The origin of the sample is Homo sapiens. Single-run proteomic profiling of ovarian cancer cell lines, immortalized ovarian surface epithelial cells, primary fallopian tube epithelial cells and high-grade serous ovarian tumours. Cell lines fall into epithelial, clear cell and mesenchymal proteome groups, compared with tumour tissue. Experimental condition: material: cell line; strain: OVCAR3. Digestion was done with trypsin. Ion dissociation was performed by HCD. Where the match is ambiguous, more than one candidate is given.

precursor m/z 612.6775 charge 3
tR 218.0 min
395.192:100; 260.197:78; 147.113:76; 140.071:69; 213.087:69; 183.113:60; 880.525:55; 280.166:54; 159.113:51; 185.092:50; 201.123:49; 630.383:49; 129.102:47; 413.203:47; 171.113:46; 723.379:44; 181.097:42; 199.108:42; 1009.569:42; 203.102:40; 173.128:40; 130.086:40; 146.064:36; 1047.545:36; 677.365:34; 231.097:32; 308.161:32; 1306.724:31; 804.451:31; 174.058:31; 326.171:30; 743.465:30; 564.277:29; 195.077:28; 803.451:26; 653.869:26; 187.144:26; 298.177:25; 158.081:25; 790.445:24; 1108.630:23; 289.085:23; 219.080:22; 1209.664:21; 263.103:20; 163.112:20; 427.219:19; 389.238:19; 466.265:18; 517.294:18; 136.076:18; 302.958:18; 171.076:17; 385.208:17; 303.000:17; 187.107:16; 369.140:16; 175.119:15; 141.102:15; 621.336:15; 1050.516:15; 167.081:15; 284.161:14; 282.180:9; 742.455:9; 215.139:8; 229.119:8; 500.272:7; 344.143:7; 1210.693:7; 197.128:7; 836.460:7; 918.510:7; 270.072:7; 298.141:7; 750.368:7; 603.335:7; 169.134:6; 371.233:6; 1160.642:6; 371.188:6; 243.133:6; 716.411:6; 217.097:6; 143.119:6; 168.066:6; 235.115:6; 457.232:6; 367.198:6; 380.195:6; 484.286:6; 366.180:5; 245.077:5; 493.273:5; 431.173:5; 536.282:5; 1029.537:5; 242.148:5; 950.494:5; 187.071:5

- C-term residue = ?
  K, that is, lysine.

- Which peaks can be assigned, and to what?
  y1 at 147.11 | y2 at 260.20 | y3 at 389.24 | y4 at 517.29 | y5 at 630.38 | y6 at 743.47 | y7 at 880.53 | y8 at 1009.57 | y9 at 1108.63 | y10 at 1209.66 | y11 at 1306.72 | y11^2 at 653.87 | y14^2 at 803.45 | b2 at 231.10 | y1-H2O at 129.10 | y1-NH3 at 130.09 | y3-H2O at 371.23 | y4-NH3 at 500.27 | b2-H2O at 213.09 | b3-H2O at 326.17 | b4-H2O at 413.20 | b15-H2O^2 at 836.46 | a2 at 203.10 | p^2 at 918.51 | internal-VPT-H2O at 280.17 | internal-SVP at 284.16 | internal-VPT at 298.18 | internal-IQE at 371.19 | internal-EHI at 380.20 | internal-SVPT at 385.21 | internal-PTVE at 427.22 | internal-EHII at 493.27 | internal-PTVEH at 564.28

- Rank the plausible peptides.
  ETLSVPTVEHIIQELK (prob. 0.99)

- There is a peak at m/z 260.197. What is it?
  mz=260.197; ion=y2; description=the last 2 residues (LK), charge 1+

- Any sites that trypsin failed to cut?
  There are none.